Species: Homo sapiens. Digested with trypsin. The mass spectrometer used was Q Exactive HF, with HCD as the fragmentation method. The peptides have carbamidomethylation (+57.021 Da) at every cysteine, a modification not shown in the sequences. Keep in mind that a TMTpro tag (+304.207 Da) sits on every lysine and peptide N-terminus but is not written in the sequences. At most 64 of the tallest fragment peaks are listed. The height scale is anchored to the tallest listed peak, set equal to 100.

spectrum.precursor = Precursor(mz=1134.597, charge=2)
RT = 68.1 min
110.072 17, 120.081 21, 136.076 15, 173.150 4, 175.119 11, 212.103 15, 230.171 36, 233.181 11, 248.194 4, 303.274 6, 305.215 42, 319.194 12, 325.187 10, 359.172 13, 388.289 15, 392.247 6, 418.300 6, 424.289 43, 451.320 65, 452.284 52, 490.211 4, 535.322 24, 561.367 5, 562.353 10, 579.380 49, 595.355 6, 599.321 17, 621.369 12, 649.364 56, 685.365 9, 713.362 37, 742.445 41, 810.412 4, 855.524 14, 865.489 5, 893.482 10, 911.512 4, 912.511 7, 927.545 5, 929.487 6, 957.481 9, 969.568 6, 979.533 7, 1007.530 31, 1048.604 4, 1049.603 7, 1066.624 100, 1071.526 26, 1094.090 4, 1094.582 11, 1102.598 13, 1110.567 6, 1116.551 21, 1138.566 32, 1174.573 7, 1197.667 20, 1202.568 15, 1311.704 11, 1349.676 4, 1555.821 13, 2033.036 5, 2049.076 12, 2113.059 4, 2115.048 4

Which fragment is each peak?
y1: 451.320
y2: 579.380
y3: 742.445
y4: 855.524
y5: 969.568
y6: 1066.624
y7: 1197.667
y8: 1311.704
y10: 1555.821
b1: 452.284
b2: 599.321
b3: 713.362
b4: 810.412
b5: 957.481
b6: 1071.526
b7: 1202.568
y2-H2O: 561.367
y2-NH3: 562.353
y6-NH3: 1049.603
b2-CH4SO: 535.322
b3-CH4SO: 649.364
b5-CH4SO: 893.482
b6-CH4SO: 1007.530
b7-CH4SO: 1138.566
a1: 424.289
a3: 685.365
a5: 929.487
a7: 1174.573
prec-CH4SO^2: 1102.598
NP internal: 212.103
PNL internal: 325.187
NPF internal: 359.172
PFNM internal: 490.211
imm F: 120.081
imm Y: 136.076
tag ion: 305.215

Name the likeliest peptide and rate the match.
FM[Oxidation]NPFNMPNLYQK - 0.99

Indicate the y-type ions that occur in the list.
y1, y2, y3, y4, y5, y6, y7, y8 and y10.

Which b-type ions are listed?
b1, b2, b3, b4, b5, b6 and b7.

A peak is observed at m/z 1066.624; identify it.
m/z 1066.624 is labelled y6, which refers to the last 6 residues (PNLYQK), charge 1+.

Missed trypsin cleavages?
None present.